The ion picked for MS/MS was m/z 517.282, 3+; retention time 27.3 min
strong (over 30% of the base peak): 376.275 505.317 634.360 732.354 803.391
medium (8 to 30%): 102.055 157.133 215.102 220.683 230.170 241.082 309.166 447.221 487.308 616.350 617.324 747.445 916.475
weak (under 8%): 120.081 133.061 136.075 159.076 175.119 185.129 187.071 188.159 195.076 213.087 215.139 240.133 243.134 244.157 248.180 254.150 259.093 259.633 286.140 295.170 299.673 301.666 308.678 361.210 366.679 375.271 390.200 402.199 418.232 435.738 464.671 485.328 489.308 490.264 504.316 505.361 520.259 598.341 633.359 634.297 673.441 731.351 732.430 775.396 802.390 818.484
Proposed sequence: [+229.1629]-C[+57.0215]GAVDAIEEK[+229.1629] (confidence 99%)
Theoretical neutral mass: 1548.8223 Da
Share of listed intensity explained: 84%
Protein's organism: Oceanidesulfovibrio marinus
Measured neutral mass: 1548.824 Da
Cleavage: one end was not made by the enzyme
Assigned peaks: 376.275 [y1] | 505.317 [y2] | 634.360 [y3] | 747.445 [y4] | 818.484 [y5] | 390.200 [b1] | 447.221 [b2] | 617.324 [b4] | 732.354 [b5] | 803.391 [b6] | 916.475 [b7] | 487.308 [y2-H2O] | 244.157 [y2-H2O^2] | 616.350 [y3-H2O] | 308.678 [y3-H2O^2] | 490.264 [a3] | 775.396 [a6] | 157.133 [int AI-CO] | 159.076 [int DA-CO] | 185.129 [int AI] | 187.071 [int DA] | 215.102 [int VD] | 215.139 [int IE-CO] | 241.082 [int EE-H2O] | 243.134 [int IE] | 259.093 [int EE] | 286.140 [int AVD] | 102.055 [imm(E)] | 230.170 [whole tag]

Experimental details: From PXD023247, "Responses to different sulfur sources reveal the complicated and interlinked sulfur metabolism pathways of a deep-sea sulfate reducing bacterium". The sample material stems from Oceanidesulfovibrio marinus. Conditions of this sample: run type: fraction series; strain: CS1; material: cells. Proteolysis was carried out with trypsin. Which instrument and fragmentation? Q Exactive Plus and HCD.